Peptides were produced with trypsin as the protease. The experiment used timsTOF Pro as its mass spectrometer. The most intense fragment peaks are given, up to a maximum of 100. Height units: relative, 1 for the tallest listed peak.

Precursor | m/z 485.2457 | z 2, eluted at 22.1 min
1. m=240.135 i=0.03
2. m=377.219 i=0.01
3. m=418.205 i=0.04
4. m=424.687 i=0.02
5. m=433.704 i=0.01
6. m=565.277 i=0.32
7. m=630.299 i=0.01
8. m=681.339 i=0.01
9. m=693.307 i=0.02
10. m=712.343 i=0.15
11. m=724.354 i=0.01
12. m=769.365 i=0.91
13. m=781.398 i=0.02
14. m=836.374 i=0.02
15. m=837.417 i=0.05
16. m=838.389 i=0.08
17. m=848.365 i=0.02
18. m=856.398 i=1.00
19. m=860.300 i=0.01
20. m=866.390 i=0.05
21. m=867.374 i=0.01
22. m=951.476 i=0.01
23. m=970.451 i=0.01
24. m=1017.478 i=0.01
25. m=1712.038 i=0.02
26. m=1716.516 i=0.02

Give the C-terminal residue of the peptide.
It is arginine (R).

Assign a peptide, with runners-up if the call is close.
#1 LSGFFNER (99%)

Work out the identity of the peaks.
- 240.135: b3-18
- 418.205: y3
- 565.277: y4
- 712.343: y5
- 769.365: y6
- 838.389: y7-18
- 856.398: y7

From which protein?
V-type proton ATPase subunit H (AM587_10010447, A0A0W8DC17), residues 298 to 305; number of other genes with the same peptide: 2.